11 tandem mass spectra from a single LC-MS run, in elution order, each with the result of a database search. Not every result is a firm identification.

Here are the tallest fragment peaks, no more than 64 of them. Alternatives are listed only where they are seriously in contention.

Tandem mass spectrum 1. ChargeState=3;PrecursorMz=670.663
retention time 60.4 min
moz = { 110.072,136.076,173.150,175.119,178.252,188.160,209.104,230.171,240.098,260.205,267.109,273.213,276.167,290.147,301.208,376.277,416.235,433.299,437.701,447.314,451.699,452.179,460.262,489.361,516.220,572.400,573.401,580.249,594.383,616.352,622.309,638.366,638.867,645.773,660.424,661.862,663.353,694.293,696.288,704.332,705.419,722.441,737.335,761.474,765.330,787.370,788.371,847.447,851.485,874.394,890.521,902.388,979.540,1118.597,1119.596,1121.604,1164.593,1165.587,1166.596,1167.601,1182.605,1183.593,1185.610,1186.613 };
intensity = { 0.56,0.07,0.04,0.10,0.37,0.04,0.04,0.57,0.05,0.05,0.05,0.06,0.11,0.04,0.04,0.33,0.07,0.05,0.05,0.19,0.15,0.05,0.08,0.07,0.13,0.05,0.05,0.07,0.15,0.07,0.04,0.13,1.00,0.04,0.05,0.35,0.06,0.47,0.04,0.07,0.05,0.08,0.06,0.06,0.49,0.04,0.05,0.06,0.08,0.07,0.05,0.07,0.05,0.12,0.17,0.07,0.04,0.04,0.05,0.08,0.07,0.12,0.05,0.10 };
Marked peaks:
y1+ +K(+229.16) 376.277
y2+ +A 447.314
y3+ +F 594.383
y4+ +Q 722.441
y5+ +E 851.485
y6+ +Q 979.540
b1+ +(+229.16)-A 301.208
b2+ +D 416.235
b4+ +M(+31.99)D 694.293
b5+ +A 765.330
b6+ +H 902.388
b6++ 451.699
b7++ +E 516.220
b8++ +Q 580.249
y4-NH3+ 705.419
a1+ 273.213
a5+ 737.335
a6+ 874.394
imm(H) 110.072
whole tag 230.171
Top hit: (+229.16)-ADM(+31.99)DAHEQEQFAK(+229.16) (confidence 0.90)
Modified residues: a TMT 6/10/11-plex tag on the N-terminus, dioxidation on M3 and a TMT 6/10/11-plex tag on K13
Organism: Desulfitobacterium hafniense
Measured neutral mass: 2008.967 Da
Residues whose order the peaks leave open: M3-D4

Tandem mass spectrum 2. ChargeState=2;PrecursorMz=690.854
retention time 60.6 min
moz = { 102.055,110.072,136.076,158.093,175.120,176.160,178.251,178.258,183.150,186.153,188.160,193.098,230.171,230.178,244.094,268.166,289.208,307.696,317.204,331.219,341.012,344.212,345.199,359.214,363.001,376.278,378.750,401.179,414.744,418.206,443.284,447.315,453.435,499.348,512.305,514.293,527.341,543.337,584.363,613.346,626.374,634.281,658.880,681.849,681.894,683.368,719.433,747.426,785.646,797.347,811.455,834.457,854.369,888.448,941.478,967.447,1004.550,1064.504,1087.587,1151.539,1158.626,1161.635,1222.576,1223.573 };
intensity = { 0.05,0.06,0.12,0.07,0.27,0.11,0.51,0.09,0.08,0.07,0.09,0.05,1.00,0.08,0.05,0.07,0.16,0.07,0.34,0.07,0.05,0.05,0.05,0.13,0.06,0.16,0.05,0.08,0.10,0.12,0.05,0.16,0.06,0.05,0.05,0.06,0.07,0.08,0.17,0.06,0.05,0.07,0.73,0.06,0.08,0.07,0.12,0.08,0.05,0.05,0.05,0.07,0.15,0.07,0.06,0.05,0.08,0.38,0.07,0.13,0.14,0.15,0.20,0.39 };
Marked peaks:
y1+ +R 175.120
y3+ +NQ(+0.98) 418.206
y5+ +SE 634.281
y6+ +Y 797.347
y7+ +G 854.369
y8+ +I 967.447
y9+ +P 1064.504
b1+ +(+229.16)-S 317.204
b3+ +PI 527.341
b4+ +G 584.363
b5+ +Y 747.426
b6+ +S 834.457
y1-NH3+ 158.093
y3-NH3+ 401.179
a1+ 289.208
a3+ 499.348
a5+ 719.433
precursor-H2O++ 681.849
internal PIG 268.166
imm(E) 102.055
imm(Y) 136.076
whole tag 230.171
Top hit: (+229.16)-SPIGYSENQ(+0.98)R (confidence 0.98)
Modified residues: a TMT 6/10/11-plex tag on the N-terminus and deamidation on Q9
Organism: Desulfitobacterium hafniense
Measured neutral mass: 1379.693 Da
Residues whose order the peaks leave open: N8-Q9

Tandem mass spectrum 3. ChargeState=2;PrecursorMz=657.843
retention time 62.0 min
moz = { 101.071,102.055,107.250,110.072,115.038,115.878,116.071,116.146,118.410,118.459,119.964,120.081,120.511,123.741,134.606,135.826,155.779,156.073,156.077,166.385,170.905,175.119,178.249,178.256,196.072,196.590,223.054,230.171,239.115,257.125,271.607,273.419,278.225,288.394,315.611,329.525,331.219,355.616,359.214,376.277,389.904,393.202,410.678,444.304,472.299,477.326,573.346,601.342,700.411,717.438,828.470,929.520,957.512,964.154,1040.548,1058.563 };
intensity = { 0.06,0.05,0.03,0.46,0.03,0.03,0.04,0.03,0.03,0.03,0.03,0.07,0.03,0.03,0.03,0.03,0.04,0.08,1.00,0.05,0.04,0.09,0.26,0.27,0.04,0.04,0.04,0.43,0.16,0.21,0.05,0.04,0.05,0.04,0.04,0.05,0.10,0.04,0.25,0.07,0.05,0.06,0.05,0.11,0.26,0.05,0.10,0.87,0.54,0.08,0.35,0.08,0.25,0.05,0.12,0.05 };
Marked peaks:
y1+ +H 156.077
y2+ +T 257.125
b1+ +(+229.16)-E 359.214
b2+ +I 472.299
b3+ +E 601.342
b4+ +V 700.411
b5+ +Q 828.470
b6+ +E 957.512
b7+ +T 1058.563
y2-H2O+ 239.115
b7-H2O+ 1040.548
a1+ 331.219
a2+ 444.304
a3+ 573.346
a6+ 929.520
imm(Q) 101.071
imm(E) 102.055
imm(H) 110.072
whole tag 230.171
Top hit: (+229.16)-EIEVQETTH (confidence 0.99)
Modified residues: a TMT 6/10/11-plex tag on the N-terminus
Organism: Desulfitobacterium hafniense
Measured neutral mass: 1313.671 Da
Residues whose order the peaks leave open: none

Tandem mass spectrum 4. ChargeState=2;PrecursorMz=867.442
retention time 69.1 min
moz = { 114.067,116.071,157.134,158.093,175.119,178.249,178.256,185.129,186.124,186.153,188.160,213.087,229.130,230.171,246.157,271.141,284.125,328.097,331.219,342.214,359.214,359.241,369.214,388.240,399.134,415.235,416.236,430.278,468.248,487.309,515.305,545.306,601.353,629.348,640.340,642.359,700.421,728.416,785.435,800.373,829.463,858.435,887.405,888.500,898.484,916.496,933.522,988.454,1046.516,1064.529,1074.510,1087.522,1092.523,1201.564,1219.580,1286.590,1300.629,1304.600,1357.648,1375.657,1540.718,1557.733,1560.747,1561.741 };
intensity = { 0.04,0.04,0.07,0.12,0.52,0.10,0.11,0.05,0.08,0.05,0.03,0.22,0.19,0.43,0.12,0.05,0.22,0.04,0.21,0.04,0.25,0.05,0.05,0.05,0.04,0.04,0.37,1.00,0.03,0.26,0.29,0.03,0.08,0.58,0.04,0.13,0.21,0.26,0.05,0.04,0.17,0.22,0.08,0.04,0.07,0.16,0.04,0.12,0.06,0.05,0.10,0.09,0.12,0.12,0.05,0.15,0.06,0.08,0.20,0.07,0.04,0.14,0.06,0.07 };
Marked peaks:
y1+ +R 175.119
y2+ +A 246.157
y3+ +I 359.241
y4+ +A 430.278
y5+ +D 545.306
y11+ 1219.580
b1+ +(+229.16)-E 359.214
b2+ +G 416.236
b3+ +V 515.305
b4+ +N 629.348
b5+ +V 728.416
b6+ +T 829.463
b7+ +S 916.496
b10+ +C(+57.02)P(+15.99)D 1304.600
y1-NH3+ 158.093
y2-NH3+ 229.130
y3-NH3+ 342.214
y6-H2O+ 640.340
y7-H2O+ 800.373
y8-H2O+ 887.405
y9-H2O+ 988.454
y10-H2O+ 1087.522
y11-H2O+ 1201.564
y12-H2O+ 1300.629
b7-H2O+ 898.484
b10-H2O+ 1286.590
a1+ 331.219
a2+ 388.240
a3+ 487.309
a4+ 601.353
a5+ 700.421
a7+ 888.500
precursor-H2O++ 858.435
internal AI-CO 157.134
internal AI 185.129
internal GVN 271.141
whole tag 230.171
Top hit: (+229.16)-EGVNVTSC(+57.02)P(+15.99)DAIAR (confidence 0.70)
Measured neutral mass: 1732.869 Da

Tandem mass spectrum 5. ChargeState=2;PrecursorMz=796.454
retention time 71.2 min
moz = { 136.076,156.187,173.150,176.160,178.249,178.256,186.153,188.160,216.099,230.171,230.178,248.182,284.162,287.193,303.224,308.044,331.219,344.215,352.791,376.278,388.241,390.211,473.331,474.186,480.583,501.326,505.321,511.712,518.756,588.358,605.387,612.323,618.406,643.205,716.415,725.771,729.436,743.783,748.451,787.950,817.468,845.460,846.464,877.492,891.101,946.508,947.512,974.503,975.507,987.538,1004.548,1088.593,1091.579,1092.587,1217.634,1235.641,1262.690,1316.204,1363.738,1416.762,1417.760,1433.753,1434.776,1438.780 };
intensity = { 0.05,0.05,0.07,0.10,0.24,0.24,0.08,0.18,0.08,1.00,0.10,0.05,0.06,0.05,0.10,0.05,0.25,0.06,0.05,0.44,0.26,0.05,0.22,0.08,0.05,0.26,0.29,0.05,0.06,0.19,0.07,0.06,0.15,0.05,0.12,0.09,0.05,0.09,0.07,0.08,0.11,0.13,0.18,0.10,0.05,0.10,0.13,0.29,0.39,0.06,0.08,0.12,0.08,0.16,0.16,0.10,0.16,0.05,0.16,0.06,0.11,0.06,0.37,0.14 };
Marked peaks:
y1+ +K(+229.16) 376.278
y2+ +E 505.321
y3+ +I 618.406
y6+ +QEE 1004.548
y7+ +S 1091.579
b1+ +(+229.16)-T 331.219
b2+ +G 388.241
b3+ +L 501.326
b4+ +S 588.358
b5+ +Q 716.415
b6+ +E 845.460
b7+ +E 974.503
y4-H2O+ 729.436
a1+ 303.224
a3+ 473.331
a6+ 817.468
a7+ 946.508
internal SQEE 474.186
whole tag 230.171
Top hit: (+229.16)-TGLSQEEIEK(+229.16) (confidence 0.99)
Modified residues: a TMT 6/10/11-plex tag on the N-terminus and a TMT 6/10/11-plex tag on K10
Organism: Desulfitobacterium hafniense
Measured neutral mass: 1590.893 Da
Residues whose order the peaks leave open: none

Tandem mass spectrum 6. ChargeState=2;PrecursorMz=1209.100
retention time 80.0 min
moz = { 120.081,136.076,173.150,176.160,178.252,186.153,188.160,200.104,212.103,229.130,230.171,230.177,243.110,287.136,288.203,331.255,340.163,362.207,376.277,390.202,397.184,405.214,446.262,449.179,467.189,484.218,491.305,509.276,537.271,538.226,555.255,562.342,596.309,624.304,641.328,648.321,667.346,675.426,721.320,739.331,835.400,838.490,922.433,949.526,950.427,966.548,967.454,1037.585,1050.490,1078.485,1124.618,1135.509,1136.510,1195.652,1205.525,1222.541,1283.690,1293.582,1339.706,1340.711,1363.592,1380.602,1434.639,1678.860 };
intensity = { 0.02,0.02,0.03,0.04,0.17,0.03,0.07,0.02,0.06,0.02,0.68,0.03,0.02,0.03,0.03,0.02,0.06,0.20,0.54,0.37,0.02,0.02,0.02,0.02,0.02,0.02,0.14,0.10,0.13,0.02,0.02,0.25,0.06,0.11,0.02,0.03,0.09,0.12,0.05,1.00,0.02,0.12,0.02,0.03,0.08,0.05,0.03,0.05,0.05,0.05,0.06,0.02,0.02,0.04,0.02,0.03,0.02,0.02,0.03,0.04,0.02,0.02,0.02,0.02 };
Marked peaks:
y1+ +K(+229.16) 376.277
y2+ +D 491.305
y3+ +A 562.342
y4+ +I 675.426
y5+ +Y 838.490
y6+ +Q 966.548
y7+ +A 1037.585
y8+ +S 1124.618
y9+ +A 1195.652
y11+ +GS 1339.706
y14+ +PNQ 1678.860
b1+ +(+229.16)-C(+57.02) 390.202
b2+ +F 537.271
b3+ +S 624.304
b4+ +D 739.331
b6+ +PN 950.427
b7+ +Q 1078.485
b8+ +G 1135.509
b9+ +S 1222.541
b10+ +A 1293.582
b11+ +S 1380.602
y6-NH3+ 949.526
b4-H2O+ 721.320
b11-NH3+ 1363.592
a1+ 362.207
a2+ 509.276
a3+ 596.309
a6+ 922.433
a7+ 1050.490
internal AQ 200.104
internal PN 212.103
internal NQ 243.110
internal SAQ 287.136
internal PNQ 340.163
internal PNQG 397.184
internal QYI 405.214
internal PNQGS 484.218
internal PNQGSA 555.255
imm(F) 120.081
imm(Y) 136.076
whole tag 230.171
b8+ M+1 1136.510
y11+ M+1 1340.711
Top hit: (+229.16)-C(+57.02)FSDPNQGSASAQYIADK(+229.16) (confidence 0.99)
Modified residues: a TMT 6/10/11-plex tag on the N-terminus, carbamidomethylation on C1 and a TMT 6/10/11-plex tag on K18
Organism: Desulfitobacterium hafniense
Measured neutral mass: 2416.185 Da
Residues whose order the peaks leave open: P5-N6

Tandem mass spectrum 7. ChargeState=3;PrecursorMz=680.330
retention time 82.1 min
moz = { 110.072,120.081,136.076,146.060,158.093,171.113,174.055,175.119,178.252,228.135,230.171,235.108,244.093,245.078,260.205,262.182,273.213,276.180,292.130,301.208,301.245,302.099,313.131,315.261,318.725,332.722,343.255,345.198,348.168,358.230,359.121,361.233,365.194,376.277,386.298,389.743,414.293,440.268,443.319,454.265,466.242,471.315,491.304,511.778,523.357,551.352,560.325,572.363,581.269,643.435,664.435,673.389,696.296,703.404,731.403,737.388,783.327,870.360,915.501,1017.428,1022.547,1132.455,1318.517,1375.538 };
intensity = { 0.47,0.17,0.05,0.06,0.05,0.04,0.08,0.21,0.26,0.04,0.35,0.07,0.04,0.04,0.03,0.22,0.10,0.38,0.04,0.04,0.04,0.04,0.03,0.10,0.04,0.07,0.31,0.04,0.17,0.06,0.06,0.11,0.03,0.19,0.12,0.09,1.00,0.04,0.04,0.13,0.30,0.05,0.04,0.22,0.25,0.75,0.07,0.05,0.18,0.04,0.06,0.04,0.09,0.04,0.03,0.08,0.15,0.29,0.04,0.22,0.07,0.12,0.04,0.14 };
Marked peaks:
y1+ +R 175.119
y2+ +W(+3.99) 365.194
y3+ +T 466.242
y4+ +D 581.269
y5+ +D 696.296
y6+ +S 783.327
y7+ +S 870.360
y8+ +F 1017.428
y9+ +D 1132.455
y11+ +GE 1318.517
y12+ +G 1375.538
b1+ +(+229.16)-L 343.255
b2+ +A 414.293
b3+ +H 551.352
b3++ 276.180
b4+ +L 664.435
b4++ 332.722
b5++ +G 361.233
b6++ +G 389.743
b7++ +E 454.265
b8+ +D 1022.547
b8++ 511.778
y1-NH3+ 158.093
y2-NH3+ 348.168
a1+ 315.261
a2+ 386.298
a3+ 523.357
internal LG 171.113
internal LGG 228.135
internal FS 235.108
internal GGE 244.093
internal ED 245.078
internal TW(+3.99) 292.130
internal GED 302.099
internal GGED 359.121
imm(H) 110.072
imm(F) 120.081
whole tag 230.171
Top hit: (+229.16)-LAHLGGEDFSSDDTW(+3.99)R (confidence 0.90)
Modified residues: a TMT 6/10/11-plex tag on the N-terminus and oxidation to kynurenine on W15
Organism: Desulfitobacterium hafniense
Measured neutral mass: 2037.968 Da
Residues whose order the peaks leave open: none

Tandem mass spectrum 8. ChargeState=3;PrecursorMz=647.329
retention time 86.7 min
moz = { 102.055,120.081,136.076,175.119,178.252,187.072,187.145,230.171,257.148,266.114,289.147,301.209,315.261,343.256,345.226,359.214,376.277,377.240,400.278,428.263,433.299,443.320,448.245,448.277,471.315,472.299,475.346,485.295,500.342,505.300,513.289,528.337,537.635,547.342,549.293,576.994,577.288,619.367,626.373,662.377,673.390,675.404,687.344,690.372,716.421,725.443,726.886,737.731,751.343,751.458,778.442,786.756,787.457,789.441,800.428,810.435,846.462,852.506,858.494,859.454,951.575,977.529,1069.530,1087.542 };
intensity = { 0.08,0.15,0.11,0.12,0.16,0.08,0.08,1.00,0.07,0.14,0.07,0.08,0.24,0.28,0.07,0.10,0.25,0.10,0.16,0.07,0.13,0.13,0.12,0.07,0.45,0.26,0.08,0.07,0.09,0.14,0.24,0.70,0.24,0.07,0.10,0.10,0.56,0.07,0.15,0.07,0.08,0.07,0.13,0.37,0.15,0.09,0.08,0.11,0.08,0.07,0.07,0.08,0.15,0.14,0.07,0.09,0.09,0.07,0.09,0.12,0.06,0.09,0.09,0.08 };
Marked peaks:
y1+ +R 175.119
y3+ +GL 345.226
y6+ +NEM(+31.99) 751.343
b1+ +(+229.16)-A 301.209
b2+ +M(+15.99) 448.245
b3+ +E 577.288
b4+ +L 690.372
b5+ +V 789.441
b6+ +G 846.462
b3-CH4SO+ 513.289
b4-CH4SO+ 626.373
b5-CH4SO+ 725.443
a3+ 549.293
a4+ 662.377
imm(E) 102.055
whole tag 230.171
Top hit: (+229.16)-AM(+15.99)ELVGETLNEM(+31.99)GLR (confidence 0.90)
Modified residues: a TMT 6/10/11-plex tag on the N-terminus, oxidation on M2 and dioxidation on M12
Organism: Desulfitobacterium hafniense
Measured neutral mass: 1938.965 Da
Residues whose order the peaks leave open: E7-L9, N10-M12, G13-L14

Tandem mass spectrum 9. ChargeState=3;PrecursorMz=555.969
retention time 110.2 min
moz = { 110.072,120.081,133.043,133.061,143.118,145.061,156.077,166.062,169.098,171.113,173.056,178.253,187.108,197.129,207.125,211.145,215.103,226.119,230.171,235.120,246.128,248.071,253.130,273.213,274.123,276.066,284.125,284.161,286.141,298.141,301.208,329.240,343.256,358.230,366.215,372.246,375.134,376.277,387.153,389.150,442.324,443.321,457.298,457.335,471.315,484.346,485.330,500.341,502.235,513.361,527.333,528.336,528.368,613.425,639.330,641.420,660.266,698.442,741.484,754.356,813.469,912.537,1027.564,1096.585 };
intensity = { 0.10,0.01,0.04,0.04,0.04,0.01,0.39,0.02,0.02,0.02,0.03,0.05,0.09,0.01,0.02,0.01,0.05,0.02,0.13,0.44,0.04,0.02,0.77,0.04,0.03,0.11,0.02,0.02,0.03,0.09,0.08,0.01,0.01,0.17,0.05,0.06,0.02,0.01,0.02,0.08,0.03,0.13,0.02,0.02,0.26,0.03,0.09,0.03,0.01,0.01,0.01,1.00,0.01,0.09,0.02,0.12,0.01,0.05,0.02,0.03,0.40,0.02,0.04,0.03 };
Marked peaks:
y1+ +H 156.077
y2+ +P 253.130
y3+ +I 366.215
y5+ +C(+57.02)L 639.330
y6+ +D 754.356
b1+ +(+229.16)-A 301.208
b2+ +G 358.230
b3+ +L 471.315
b4+ +G 528.336
b5+ +I 641.420
b6+ +G 698.442
b7+ +D 813.469
b8+ +V 912.537
b9+ +D 1027.564
y2-H2O+ 235.120
a1+ 273.213
a3+ 443.321
a4+ 500.341
a5+ 613.425
internal GL-CO 143.118
internal GD-CO 145.061
internal GL 171.113
internal GD 173.056
internal DV-CO 187.108
internal IP 211.145
internal DV 215.103
internal C(+57.02)L-CO 246.128
internal DC(+57.02)-CO 248.071
internal C(+57.02)L 274.123
internal DC(+57.02) 276.066
internal IGD 286.141
internal VDC(+57.02) 375.134
internal GDVD 387.153
internal DC(+57.02)L 389.150
internal DC(+57.02)LI 502.235
imm(H) 110.072
imm(C(cam)) 133.043
whole tag 230.171
Top hit: (+229.16)-AGLGIGDVDC(+57.02)LIPH (confidence 0.99)
Modified residues: a TMT 6/10/11-plex tag on the N-terminus and carbamidomethylation on C10
Organism: Desulfitobacterium hafniense
Measured neutral mass: 1664.885 Da
Residues whose order the peaks leave open: C10-L11

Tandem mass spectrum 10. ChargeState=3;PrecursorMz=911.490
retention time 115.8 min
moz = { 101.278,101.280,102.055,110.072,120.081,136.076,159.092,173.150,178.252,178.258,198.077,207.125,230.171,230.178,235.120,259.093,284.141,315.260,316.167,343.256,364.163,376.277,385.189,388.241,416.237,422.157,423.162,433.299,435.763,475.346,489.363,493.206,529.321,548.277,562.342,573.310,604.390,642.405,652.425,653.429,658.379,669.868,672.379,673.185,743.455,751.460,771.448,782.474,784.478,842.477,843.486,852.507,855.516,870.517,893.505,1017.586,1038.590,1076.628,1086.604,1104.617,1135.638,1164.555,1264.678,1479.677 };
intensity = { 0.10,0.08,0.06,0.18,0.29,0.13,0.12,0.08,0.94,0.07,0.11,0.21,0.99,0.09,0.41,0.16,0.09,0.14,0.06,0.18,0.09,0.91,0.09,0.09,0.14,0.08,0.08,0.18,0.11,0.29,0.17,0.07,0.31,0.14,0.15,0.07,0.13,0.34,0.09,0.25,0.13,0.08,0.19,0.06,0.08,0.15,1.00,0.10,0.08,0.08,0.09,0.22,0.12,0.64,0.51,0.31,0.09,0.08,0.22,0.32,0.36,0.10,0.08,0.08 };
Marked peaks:
y1+ +K(+229.16) 376.277
y2+ +V 475.346
y3+ +E 604.390
y4+ +F 751.460
y5+ +T 852.507
y6+ +W 1038.590
y7+ +P 1135.638
y8+ +E 1264.678
b2+ +(+229.16)-GE 416.237
b3+ +L 529.321
b4+ +I 642.405
b5+ +E 771.448
b6+ +V 870.517
b7+ +F 1017.586
b8+ +S 1104.617
b10++ +PH 669.868
b8-H2O+ 1086.604
a2+ 388.241
a5+ 743.455
a8+ 1076.628
internal PH-CO 207.125
internal PH 235.120
internal EE 259.093
internal PW 284.141
internal PHE 364.163
internal PWT 385.189
internal PHEE 493.206
imm(E) 102.055
imm(H) 110.072
imm(F) 120.081
imm(W) 159.092
whole tag 230.171
Top hit: (+229.16)-GELIEVFSPHEEPWTFEVK(+229.16) picked at isotope +1 (confidence 0.99)
Modified residues: a TMT 6/10/11-plex tag on the N-terminus and a TMT 6/10/11-plex tag on K19
Organism: Desulfitobacterium hafniense
Measured neutral mass: 2731.448 Da (M+1 peak)
Residues whose order the peaks leave open: G1-E2, P9-H10

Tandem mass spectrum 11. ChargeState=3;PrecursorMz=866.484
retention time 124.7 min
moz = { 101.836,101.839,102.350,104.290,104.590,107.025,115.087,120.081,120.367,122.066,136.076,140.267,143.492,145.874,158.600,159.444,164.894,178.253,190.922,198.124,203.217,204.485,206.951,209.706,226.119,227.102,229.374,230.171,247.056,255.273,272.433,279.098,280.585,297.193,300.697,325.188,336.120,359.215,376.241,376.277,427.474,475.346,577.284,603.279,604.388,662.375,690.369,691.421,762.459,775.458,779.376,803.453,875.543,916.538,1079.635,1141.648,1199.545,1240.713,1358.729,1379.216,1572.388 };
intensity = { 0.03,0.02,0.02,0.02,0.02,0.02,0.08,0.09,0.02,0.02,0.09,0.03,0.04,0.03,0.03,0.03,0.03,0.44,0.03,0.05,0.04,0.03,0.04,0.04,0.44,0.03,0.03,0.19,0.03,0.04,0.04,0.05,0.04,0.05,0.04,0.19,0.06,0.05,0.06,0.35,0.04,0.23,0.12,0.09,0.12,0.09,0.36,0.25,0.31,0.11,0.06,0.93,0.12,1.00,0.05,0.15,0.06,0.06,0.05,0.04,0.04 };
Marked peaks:
y1+ +K(+229.16) 376.277
y2+ +V 475.346
y3+ +E 604.388
y4+ +S 691.421
y5+ +A 762.459
y6+ +I 875.543
y8+ +GF 1079.635
b1+ +(+229.16)-E 359.215
b2+ +W(+31.99) 577.284
b3+ +L 690.369
b4+ +I 803.453
b5+ +I 916.538
b7+ +PQ 1141.648
b8+ +V 1240.713
a3+ 662.375
a4+ 775.458
internal PQ-CO 198.124
internal PQ 226.119
internal YD 279.098
internal PQV 325.188
internal YDG 336.120
internal PQVYD 603.279
imm(F) 120.081
imm(Y) 136.076
whole tag 230.171
Top hit: (+229.16)-EW(+31.99)LIIPQVYDGFIASEVK(+229.16) (confidence 0.90)
Modified residues: a TMT 6/10/11-plex tag on the N-terminus, dioxidation on W2 and a TMT 6/10/11-plex tag on K18
Organism: Desulfitobacterium hafniense
Measured neutral mass: 2596.430 Da
Residues whose order the peaks leave open: P6-Q7, Y9-D10, G11-F12

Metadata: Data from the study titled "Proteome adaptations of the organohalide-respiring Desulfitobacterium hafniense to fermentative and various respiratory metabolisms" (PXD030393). Sample species: Desulfitobacterium hafniense DCB-2. Sample conditions: strain: DCB-2; material: cells; extract: OFF-Gel peptide fraction; fraction: 01. Peptides were generated by digestion with trypsin. The measurements used Orbitrap Fusion Lumos as the mass spectrometer and HCD for fragmentation.